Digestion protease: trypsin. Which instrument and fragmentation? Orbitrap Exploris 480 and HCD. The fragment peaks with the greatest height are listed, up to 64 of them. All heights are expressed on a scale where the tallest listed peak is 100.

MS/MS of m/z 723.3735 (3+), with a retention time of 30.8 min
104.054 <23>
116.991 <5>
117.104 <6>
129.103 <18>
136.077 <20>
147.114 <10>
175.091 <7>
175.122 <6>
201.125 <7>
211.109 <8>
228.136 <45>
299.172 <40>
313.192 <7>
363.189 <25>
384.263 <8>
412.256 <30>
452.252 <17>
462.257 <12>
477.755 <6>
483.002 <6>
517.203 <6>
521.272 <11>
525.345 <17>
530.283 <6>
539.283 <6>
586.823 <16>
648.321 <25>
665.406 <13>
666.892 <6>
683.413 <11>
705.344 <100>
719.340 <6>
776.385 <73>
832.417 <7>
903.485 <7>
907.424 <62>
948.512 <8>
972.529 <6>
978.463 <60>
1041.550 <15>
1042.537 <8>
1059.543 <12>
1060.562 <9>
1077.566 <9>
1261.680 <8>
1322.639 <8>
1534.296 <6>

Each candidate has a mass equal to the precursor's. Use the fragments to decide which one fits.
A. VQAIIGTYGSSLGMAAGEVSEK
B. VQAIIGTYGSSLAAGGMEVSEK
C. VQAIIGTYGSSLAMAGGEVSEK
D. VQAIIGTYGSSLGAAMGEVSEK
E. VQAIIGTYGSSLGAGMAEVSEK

C (VQAIIGTYGSSLAMAGGEVSEK). Per candidate, the matched b and y ions number 13 for A, 14 for B, 17 for C, 13 for D and 12 for E.

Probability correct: 0.99
Peaks accounted for: y7 = 705.344, y8 = 776.385, y9 = 907.424, y10 = 978.463, b2 = 228.136, b3 = 299.172, b4 = 412.256, y3 = 363.189, y6 = 648.321, imm M = 104.054, imm Y = 136.077, y1-H2O = 129.103, b5 = 525.345, b7-H2O = 665.406, b11-H2O = 1059.543, y4 = 462.257, b7 = 683.413, y1 = 147.114, b11 = 1077.566, y14 = 1322.639, a4 = 384.263, b2-NH3 = 211.109, b13 = 1261.680, internal SL = 201.125, b9 = 903.485, b10-H2O = 972.529